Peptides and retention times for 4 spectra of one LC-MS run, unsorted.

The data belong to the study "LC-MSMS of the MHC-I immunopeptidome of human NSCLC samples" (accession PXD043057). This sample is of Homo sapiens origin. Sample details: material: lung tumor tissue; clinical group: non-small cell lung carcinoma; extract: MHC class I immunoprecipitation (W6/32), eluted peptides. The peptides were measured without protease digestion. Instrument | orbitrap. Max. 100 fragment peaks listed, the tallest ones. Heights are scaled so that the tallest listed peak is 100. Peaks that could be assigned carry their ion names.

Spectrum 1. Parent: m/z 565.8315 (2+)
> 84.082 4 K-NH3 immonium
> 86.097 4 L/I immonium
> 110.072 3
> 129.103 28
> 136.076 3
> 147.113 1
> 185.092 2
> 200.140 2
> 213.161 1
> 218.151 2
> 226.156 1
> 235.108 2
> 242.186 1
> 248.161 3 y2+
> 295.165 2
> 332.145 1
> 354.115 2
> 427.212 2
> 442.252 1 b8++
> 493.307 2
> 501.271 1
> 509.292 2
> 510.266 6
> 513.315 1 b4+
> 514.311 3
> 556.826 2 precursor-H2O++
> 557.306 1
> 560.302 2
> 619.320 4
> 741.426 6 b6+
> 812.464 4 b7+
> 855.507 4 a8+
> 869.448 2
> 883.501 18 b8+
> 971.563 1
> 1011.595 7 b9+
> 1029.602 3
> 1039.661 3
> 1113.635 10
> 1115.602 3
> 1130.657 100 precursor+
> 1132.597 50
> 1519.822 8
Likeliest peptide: KRLDLDAAKT (almost certain, 98%)
RT: 28.9 min

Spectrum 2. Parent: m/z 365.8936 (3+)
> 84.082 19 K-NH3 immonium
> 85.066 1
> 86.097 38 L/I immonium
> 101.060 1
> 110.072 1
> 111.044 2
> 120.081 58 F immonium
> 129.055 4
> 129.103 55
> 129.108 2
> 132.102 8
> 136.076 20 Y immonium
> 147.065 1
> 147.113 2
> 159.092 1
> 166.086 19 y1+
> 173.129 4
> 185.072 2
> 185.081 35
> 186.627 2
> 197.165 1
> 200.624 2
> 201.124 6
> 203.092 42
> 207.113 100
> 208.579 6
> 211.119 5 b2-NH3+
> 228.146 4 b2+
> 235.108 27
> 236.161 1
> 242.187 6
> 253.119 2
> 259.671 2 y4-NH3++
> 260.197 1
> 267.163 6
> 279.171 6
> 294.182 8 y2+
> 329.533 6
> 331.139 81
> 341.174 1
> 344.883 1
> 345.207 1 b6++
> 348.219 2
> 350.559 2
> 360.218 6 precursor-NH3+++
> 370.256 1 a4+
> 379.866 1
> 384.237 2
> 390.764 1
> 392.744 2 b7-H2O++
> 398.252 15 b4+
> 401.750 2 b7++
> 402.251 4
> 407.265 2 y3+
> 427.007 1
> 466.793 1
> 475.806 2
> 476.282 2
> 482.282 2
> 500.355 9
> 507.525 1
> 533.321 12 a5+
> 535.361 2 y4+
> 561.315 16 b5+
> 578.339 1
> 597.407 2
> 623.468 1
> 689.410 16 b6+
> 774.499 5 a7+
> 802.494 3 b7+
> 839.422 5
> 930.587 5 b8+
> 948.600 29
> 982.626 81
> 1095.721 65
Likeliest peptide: ARLGYKIKF (almost certain, 99%)
RT: 59.7 min

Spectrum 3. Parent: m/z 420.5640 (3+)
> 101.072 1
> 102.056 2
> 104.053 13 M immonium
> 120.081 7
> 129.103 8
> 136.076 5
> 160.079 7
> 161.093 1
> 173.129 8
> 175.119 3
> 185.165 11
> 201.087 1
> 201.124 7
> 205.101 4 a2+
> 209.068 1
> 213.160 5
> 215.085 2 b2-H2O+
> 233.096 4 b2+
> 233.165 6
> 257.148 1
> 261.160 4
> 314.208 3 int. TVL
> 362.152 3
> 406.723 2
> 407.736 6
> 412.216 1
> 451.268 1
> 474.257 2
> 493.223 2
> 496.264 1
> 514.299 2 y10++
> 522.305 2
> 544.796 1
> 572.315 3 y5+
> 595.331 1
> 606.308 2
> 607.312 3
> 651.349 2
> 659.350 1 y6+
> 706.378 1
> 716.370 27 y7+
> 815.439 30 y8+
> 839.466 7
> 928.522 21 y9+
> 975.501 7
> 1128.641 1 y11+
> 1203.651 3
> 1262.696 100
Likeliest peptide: MTVLVGSPRKDG (almost certain, 99%)
RT: 40.8 min

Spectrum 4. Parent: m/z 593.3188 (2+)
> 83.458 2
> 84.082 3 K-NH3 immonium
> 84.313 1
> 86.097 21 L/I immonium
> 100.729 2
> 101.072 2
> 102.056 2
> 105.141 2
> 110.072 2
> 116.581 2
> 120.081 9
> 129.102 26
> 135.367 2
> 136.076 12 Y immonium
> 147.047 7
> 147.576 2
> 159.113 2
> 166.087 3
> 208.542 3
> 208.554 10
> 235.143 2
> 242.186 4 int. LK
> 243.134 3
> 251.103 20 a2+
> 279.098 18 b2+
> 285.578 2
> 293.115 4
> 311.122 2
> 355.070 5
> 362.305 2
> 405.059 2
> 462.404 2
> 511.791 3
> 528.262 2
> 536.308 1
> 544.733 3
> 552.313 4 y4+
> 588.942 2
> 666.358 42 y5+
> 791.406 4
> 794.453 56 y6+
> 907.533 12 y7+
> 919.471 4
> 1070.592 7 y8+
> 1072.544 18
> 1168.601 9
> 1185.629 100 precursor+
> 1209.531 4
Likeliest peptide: DYLKNTYRL (almost certain, 99%)
RT: 61.6 min